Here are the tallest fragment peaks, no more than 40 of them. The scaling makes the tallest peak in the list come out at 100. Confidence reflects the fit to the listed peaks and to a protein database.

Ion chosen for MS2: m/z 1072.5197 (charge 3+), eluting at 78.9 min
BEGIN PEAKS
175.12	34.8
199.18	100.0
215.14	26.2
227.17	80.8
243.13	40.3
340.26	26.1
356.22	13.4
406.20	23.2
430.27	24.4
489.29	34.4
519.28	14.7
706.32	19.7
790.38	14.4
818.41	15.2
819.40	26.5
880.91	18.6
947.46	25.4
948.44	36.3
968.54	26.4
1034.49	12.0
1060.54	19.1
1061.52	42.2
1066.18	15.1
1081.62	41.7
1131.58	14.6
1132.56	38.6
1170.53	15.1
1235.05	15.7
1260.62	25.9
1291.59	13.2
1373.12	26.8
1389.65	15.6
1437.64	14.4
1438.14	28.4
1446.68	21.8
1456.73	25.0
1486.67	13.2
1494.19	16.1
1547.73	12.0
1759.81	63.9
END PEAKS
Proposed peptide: none found
Observed mass: 3214.537 Da

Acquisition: Proteolysis was carried out with trypsin. Instrument: Orbitrap Fusion Lumos; fragmentation: HCD.